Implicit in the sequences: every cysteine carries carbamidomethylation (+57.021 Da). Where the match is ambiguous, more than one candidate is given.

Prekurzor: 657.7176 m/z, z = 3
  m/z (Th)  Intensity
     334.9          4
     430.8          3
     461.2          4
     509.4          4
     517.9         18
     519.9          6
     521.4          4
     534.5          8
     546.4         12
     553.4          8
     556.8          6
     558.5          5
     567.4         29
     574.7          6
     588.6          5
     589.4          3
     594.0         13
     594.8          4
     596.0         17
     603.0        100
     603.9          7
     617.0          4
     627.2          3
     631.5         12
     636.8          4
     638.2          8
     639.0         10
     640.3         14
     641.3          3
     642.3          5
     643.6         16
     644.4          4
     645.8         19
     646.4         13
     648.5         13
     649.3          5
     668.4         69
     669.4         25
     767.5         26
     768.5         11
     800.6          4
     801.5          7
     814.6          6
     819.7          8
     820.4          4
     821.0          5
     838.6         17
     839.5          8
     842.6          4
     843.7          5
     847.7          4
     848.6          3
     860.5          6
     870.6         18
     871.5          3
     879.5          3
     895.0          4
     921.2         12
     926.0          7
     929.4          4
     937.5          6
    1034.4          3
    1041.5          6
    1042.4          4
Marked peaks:
- 668.4: y6
- 767.5: y7 +V
- 838.6: y8 +A
- 937.5: y9 +V
- 517.9: b9^2
- 567.4: b10^2 +V
- 603.0: b11^2 +A
- 842.6: b16^2
- 553.4: y5-H2O
- 594.0: b11-H2O^2
- 669.4: y6 iso1
- 768.5: y7 iso1
- 839.5: y8 iso1
Suggested sequence: QQHEADIVIVAVPLGILR
Certainty: 0.90
Next best: none
PTMs: none
Molecular formula: C89H151N25O25
Monoisotopic mass: 1970.1313 Da
Error: -0.2 ppm
Cleavages seen: 5 of 17
Measured neutral mass: 1970.131 Da
Order taken from the database: Q1-I9, P13-I16, L17-R18

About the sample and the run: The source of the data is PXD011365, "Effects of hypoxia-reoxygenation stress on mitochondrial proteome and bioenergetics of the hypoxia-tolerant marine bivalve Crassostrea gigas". The sample under study is from Magallana gigas. The sample: material: gill mitochondria; extract: phosphoprotein-enriched mitochondrial proteins. The sample was digested using trypsin. The fragment scans are low resolution (about ±0.5 m/z).